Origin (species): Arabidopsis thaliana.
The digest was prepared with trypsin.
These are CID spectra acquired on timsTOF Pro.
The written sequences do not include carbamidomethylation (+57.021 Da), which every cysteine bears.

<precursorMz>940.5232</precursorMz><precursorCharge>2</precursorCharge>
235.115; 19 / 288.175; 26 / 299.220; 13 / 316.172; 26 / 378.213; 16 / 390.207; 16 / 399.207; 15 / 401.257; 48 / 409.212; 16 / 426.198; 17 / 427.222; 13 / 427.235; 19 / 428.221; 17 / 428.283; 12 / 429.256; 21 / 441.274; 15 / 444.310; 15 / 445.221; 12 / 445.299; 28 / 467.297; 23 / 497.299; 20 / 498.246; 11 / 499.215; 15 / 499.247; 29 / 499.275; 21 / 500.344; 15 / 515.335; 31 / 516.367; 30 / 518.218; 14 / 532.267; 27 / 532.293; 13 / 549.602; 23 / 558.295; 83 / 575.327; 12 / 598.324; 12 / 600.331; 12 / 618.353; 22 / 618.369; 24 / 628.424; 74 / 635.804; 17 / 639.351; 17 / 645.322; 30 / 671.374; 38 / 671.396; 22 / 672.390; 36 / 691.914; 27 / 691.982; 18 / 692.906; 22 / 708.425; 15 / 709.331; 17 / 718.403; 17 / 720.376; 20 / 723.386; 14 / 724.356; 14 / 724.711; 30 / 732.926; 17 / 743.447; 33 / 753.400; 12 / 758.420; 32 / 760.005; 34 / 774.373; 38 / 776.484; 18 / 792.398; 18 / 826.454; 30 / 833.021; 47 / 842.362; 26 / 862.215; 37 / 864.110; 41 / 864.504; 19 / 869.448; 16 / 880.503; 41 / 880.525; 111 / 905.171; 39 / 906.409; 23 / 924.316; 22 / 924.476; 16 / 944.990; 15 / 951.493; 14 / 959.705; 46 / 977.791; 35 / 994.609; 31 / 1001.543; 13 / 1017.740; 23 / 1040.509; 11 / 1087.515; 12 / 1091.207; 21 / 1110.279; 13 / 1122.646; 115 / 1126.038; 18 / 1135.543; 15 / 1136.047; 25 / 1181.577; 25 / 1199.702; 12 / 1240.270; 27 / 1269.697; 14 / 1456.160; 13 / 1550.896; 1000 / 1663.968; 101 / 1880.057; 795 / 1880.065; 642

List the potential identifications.
SEIPAFLEIHDIAGLVR (confidence 0.99)

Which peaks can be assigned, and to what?
internal-FLE (390.207), b4-H2O (409.212), b4 (427.222), internal-IPAF (429.256), y9²⁺ (497.299), y5 (515.335), internal-PAFLE (558.295), y11²⁺ (618.353), y6 (628.424), b6 (645.322), y13-H2O²⁺ (718.403), y7 (743.447), b7 (758.420), b8-H2O (869.448), y8 (880.503), y10 (1122.646), y14 (1550.896), y15 (1663.968)

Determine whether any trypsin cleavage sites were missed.
None present.

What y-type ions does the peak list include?
y5, y6, y7, y8, y9, y10, y11, y14 and y15.

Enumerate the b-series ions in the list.
b4, b6 and b7.

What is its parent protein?
Obg-like ATPase 1 (YchF1, Q9SA73), residues 84 to 100.